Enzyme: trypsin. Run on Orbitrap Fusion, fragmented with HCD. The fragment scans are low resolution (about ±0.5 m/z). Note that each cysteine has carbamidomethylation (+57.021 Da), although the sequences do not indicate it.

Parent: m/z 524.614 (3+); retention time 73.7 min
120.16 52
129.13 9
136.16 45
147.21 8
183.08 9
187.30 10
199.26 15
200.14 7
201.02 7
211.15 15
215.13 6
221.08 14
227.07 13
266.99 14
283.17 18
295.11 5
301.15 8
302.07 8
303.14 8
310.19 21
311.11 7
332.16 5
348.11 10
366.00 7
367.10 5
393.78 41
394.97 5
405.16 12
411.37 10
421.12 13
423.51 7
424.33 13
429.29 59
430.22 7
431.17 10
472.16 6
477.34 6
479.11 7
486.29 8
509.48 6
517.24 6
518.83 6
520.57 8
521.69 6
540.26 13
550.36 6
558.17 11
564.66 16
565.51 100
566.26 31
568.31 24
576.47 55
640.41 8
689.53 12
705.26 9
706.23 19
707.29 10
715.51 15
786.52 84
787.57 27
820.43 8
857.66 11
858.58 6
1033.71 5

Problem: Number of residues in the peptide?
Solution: A total of 14 residues.

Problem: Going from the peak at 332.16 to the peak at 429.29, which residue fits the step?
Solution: The gap comes to 97.13. The residue that fits is proline (P), residue mass 97.05.

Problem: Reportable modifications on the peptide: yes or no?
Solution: No modification to report.

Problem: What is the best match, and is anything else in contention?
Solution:
- YGAEFFAPLFPGKK [confident]

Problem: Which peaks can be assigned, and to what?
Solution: [(120.16, "imm(F)"), (129.13, "y1-18"), (136.16, "imm(Y)"), (147.21, "y1"), (215.13, "y4^2"), (221.08, "b2"), (332.16, "y3"), (393.78, "y7^2 or b7^2"), (411.37, "y4-18"), (421.12, "b4"), (429.29, "y4"), (430.22, "y4 iso1"), (518.83, "prec-18^3"), (540.26, "a5"), (550.36, "b5-18"), (568.31, "b5"), (576.47, "y5 or y10^2"), (640.41, "b12-18^2"), (689.53, "y6"), (705.26, "y13^2"), (715.51, "b6"), (786.52, "y7"), (787.57, "y7 iso1"), (857.66, "y8"), (858.58, "y8 iso1")]

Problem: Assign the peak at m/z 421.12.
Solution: For m/z 421.12, the assignment is b4: the first 4 residues (YGAE), charge 1+.